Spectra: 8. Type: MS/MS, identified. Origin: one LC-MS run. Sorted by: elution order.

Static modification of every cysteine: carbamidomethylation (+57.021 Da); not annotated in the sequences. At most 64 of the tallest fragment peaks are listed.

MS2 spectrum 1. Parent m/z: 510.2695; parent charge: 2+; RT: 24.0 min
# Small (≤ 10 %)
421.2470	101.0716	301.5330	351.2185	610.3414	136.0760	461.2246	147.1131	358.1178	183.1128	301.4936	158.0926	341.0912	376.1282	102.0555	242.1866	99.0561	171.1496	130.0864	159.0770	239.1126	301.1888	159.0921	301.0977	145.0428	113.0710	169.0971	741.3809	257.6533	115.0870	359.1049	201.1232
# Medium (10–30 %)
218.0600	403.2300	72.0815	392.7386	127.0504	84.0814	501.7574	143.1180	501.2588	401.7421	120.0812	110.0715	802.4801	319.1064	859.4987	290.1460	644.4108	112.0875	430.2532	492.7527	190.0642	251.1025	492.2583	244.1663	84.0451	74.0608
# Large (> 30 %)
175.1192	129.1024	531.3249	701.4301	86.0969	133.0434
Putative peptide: CGTGLKLDR
Match confidence: very high, 99%
Precursor mass error: +1.5 ppm
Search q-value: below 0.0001
Fragment assignments: 74.0608 = immonium T | 84.0814 = immonium K-NH3 | 86.0969 = immonium L/I | 112.0875 = immonium R-NH3 | 133.0434 = a1 | 158.0926 = y1-NH3 | 159.0770 = GT internal | 175.1192 = y1 | 190.0642 = a2 | 218.0600 = b2 | 242.1866 = LK internal | 257.6533 = y4-NH3²⁺ | 290.1460 = y2 | 301.0977 = b3-H2O | 319.1064 = b3 | 351.2185 = y6²⁺ | 358.1178 = b4-H2O | 376.1282 = b4 | 392.7386 = y7-H2O²⁺ | 401.7421 = y7²⁺ | 403.2300 = y3 | 421.2470 = y8-H2O²⁺ | 430.2532 = y8²⁺ | 501.2588 = precursor-H2O²⁺ | 501.7574 = precursor-NH3²⁺ | 531.3249 = y4 | 644.4108 = y5 | 701.4301 = y6 | 802.4801 = y7 | 859.4987 = y8

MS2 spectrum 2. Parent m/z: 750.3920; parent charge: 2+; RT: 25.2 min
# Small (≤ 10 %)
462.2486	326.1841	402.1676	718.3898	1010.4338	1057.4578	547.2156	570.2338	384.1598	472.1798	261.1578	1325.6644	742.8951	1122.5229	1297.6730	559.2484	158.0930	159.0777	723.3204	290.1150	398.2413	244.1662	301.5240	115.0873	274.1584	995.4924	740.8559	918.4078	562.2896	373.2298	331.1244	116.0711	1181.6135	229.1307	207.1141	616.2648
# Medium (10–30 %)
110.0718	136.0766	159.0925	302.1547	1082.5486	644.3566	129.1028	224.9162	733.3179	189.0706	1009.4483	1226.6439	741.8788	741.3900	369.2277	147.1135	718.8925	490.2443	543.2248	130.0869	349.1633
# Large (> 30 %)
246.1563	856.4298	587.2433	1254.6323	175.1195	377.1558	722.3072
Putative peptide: MGIVSRPAGGGAAEAR
Match confidence: high, 90%
Precursor mass error: +1.3 ppm
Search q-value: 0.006
Fragment assignments: 158.0930 = y1-NH3 | 175.1195 = y1 | 189.0706 = b2 | 229.1307 = y2-NH3 | 246.1563 = y2 | 274.1584 = a3 | 302.1547 = b3 | 644.3566 = b6 | 741.3900 = precursor-H2O²⁺ | 741.8788 = precursor-NH3²⁺ | 856.4298 = y10 | 1082.5486 = y12-NH3 | 1181.6135 = y13-NH3 | 1254.6323 = b14 | 1297.6730 = a15 | 1325.6644 = b15

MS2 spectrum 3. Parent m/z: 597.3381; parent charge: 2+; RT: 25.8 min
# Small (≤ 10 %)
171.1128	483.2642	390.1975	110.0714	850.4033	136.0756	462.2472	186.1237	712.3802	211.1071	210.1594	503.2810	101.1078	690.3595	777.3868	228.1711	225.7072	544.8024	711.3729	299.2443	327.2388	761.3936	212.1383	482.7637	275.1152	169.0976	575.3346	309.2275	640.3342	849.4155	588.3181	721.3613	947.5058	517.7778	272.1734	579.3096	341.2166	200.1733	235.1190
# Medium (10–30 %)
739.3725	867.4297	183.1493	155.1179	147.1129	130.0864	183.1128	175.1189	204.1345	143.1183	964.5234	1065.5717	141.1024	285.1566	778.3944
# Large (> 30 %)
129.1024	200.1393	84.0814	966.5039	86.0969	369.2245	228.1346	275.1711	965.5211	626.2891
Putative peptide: KVVQLSSYGGR
Match confidence: very high, 99%
Precursor mass error: +4.4 ppm
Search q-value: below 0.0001
Fragment assignments: 84.0814 = immonium K-NH3 | 86.0969 = immonium L/I | 101.1078 = a1 | 136.0756 = immonium Y | 175.1189 = y1 | 200.1733 = a2 | 210.1594 = b2-H2O | 228.1711 = b2 | 299.2443 = a3 | 309.2275 = b3-H2O | 327.2388 = b3 | 341.2166 = VQL internal | 626.2891 = y6 | 721.3613 = y7-H2O | 739.3725 = y7 | 849.4155 = y8-H2O | 850.4033 = y8-NH3 | 867.4297 = y8 | 966.5039 = y9 | 1065.5717 = y10

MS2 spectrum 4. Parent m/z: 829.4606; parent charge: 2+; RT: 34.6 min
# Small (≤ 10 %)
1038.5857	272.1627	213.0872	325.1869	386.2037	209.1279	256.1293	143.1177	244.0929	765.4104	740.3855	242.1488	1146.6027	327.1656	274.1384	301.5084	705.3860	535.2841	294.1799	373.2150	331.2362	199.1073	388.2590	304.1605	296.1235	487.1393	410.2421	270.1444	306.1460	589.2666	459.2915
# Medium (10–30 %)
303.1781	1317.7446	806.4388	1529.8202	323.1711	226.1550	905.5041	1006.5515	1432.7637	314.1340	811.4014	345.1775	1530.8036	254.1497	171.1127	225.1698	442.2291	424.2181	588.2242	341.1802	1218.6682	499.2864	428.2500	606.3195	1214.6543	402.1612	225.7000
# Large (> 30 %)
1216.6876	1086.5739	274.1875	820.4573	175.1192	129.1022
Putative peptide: KPDTPLTVTVAGTTTR
Match confidence: very high, 99%
Precursor mass error: +1.2 ppm
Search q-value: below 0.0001
Source protein: uroporphyrinogen-III C-methyltransferase (OGH68_20800, A0ABY6I9I9)
Fragment assignments: 143.1177 = VA-CO internal | 171.1127 = VA internal | 175.1192 = y1 | 199.1073 = TP internal | 209.1279 = b2-NH3 | 213.0872 = PD internal | 226.1550 = b2 | 254.1497 = TVA-H2O internal | 272.1627 = TVA internal | 296.1235 = PDT-H2O internal | 314.1340 = PDT internal | 323.1711 = b3-H2O | 341.1802 = b3 | 424.2181 = b4-H2O | 442.2291 = b4 | 535.2841 = y5 | 606.3195 = y6 | 705.3860 = y7 | 765.4104 = y15²⁺ | 806.4388 = y8 | 820.4573 = precursor-H2O²⁺ | 905.5041 = y9 | 1006.5515 = y10 | 1216.6876 = y12 | 1317.7446 = y13 | 1432.7637 = y14 | 1529.8202 = y15

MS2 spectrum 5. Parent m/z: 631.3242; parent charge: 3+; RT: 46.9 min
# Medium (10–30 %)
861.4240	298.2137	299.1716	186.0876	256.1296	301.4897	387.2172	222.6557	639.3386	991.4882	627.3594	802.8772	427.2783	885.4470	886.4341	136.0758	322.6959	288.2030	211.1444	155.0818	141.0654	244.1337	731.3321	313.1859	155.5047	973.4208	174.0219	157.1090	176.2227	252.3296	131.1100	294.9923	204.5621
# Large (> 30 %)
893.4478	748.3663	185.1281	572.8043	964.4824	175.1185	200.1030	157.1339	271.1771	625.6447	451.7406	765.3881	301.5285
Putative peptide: RLESFDLEEEAERLR
Match confidence: very high, 99%
Precursor mass error: +3.8 ppm
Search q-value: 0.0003
Fragment assignments: 157.1090 = y1-H2O | 175.1185 = y1 | 222.6557 = y3²⁺ | 271.1771 = y2-NH3 | 288.2030 = y2 | 322.6959 = y5²⁺ | 387.2172 = y6²⁺ | 427.2783 = y3-NH3 | 451.7406 = y7²⁺ | 572.8043 = y9²⁺ | 625.6447 = precursor-NH3³⁺ | 627.3594 = y5-NH3 | 731.3321 = b6-NH3 | 748.3663 = b6 | 802.8772 = b13²⁺ | 885.4470 = y7-NH3

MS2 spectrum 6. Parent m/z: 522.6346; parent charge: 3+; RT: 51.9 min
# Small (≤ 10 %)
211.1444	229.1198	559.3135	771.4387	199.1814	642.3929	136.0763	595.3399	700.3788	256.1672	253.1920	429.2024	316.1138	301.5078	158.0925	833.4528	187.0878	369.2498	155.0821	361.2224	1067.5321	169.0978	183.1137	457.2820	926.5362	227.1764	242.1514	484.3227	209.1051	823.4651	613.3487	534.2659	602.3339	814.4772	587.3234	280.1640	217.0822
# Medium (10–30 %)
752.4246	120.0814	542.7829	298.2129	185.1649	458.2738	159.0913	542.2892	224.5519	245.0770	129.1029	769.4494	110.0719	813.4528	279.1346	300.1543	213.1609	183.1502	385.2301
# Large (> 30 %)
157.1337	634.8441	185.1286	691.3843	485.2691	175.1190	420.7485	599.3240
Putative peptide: ALIALDEAPLPMRR
Match confidence: very high, 99%
Precursor mass error: +3.9 ppm
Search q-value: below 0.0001
Fragment assignments: 157.1337 = a2 | 158.0925 = y1-NH3 | 169.0978 = AP internal | 175.1190 = y1 | 183.1502 = PL-CO internal | 185.1286 = b2 | 199.1814 = LI-CO internal | 211.1444 = PL internal | 217.0822 = DE-CO internal | 227.1764 = LI internal | 229.1198 = LD internal | 245.0770 = DE internal | 280.1640 = y4²⁺ | 298.2129 = b3 | 300.1543 = ALD internal | 316.1138 = DEA internal | 369.2498 = b4 | 385.2301 = y6²⁺ | 420.7485 = y7²⁺ | 485.2691 = y8²⁺ | 534.2659 = y9-NH3²⁺ | 542.2892 = y4-NH3 | 542.7829 = y9²⁺ | 559.3135 = y4 | 595.3399 = PLPMR internal | 599.3240 = y10²⁺ | 634.8441 = y11²⁺ | 691.3843 = y12²⁺ | 752.4246 = y6-NH3 | 769.4494 = y6 | 823.4651 = y7-NH3 | 1067.5321 = y9-NH3

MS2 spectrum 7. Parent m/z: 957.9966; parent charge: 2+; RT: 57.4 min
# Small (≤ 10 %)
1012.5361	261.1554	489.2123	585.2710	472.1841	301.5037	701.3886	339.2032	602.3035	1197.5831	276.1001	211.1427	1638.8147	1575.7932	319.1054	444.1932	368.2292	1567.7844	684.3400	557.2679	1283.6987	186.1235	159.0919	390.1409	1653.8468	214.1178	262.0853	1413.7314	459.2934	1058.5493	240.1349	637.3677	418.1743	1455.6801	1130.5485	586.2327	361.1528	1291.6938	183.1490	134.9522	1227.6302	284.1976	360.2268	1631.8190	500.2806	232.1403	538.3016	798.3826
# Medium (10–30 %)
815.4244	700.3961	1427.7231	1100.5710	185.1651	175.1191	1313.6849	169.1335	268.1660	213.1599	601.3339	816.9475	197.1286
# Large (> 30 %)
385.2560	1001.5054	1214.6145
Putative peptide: VLAGM[Oxidation]NVNVWDVTDPIR
Match confidence: very high, 99%
Precursor mass error: +6.1 ppm
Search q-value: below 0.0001
Fragment assignments: 159.0919 = immonium W | 175.1191 = y1 | 183.1490 = PI-CO internal | 185.1651 = a2 | 186.1235 = NV-CO internal | 211.1427 = PI internal | 213.1599 = b2 | 214.1178 = NV internal | 262.0853 = M[Oxidation]N internal | 276.1001 = AGM[Oxidation] internal | 284.1976 = b3 | 319.1054 = GM[Oxidation]N internal | 361.1528 = M[Oxidation]NV internal | 368.2292 = y3-NH3 | 385.2560 = y3 | 418.1743 = GM[Oxidation]NV internal | 500.2806 = y4 | 538.3016 = b6-CH4SO | 585.2710 = b6-NH3 | 601.3339 = y5 | 602.3035 = b6 | 637.3677 = b7-CH4SO | 684.3400 = b7-NH3 | 700.3961 = y6 | 798.3826 = b8-NH3 | 815.4244 = y7 | 1001.5054 = y8 | 1100.5710 = b10 | 1197.5831 = b11-H2O | 1214.6145 = y10 | 1313.6849 = y11 | 1427.7231 = y12 | 1567.7844 = y14-CH4SO | 1638.8147 = y15-CH4SO

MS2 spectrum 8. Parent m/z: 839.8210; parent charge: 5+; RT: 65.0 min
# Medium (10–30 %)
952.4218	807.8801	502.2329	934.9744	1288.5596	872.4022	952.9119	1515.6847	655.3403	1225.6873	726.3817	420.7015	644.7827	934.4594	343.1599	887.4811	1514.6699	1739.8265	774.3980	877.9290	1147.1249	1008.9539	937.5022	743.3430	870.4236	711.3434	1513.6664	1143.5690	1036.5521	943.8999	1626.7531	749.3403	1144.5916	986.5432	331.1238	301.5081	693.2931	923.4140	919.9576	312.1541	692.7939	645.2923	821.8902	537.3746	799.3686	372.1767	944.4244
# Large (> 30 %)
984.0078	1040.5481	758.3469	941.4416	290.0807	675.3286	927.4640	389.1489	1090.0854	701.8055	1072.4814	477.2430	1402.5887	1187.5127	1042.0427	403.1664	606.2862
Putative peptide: VLKPVFSCPDPIRGGDDILVLCEVLNTDMTPHESNTR
Match confidence: very high, 99%
Precursor mass error: +3.3 ppm
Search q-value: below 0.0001
Fragment assignments: 290.0807 = CE internal | 331.1238 = NTD internal | 372.1767 = y6²⁺ | 389.1489 = CEV internal | 403.1664 = LCE internal | 420.7015 = y7²⁺ | 477.2430 = y4 | 502.2329 = VLCE internal | 537.3746 = b5 | 606.2862 = y5 | 644.7827 = y11²⁺ | 692.7939 = y12-H2O²⁺ | 693.2931 = y12-NH3²⁺ | 701.8055 = y12²⁺ | 743.3430 = y6 | 749.3403 = y13-H2O²⁺ | 758.3469 = y13²⁺ | 799.3686 = y14-NH3²⁺ | 807.8801 = y14²⁺ | 872.4022 = y15²⁺ | 927.4640 = b17²⁺ | 941.4416 = y8 | 943.8999 = y16-NH3²⁺ | 952.4218 = y16²⁺ | 984.0078 = b18²⁺ | 1008.9539 = y17²⁺ | 1040.5481 = b19²⁺ | 1072.4814 = y9 | 1090.0854 = b20²⁺ | 1187.5127 = y10 | 1288.5596 = y11 | 1402.5887 = y12 | 1515.6847 = y13

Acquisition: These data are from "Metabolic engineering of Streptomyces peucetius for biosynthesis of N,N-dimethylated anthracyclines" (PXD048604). The sample analysed here came from Streptomyces peucetius subsp. caesius. Proteins were proteolysed with trypsin. Acquisition details: instrument Q Exactive HF, fragmentation HCD.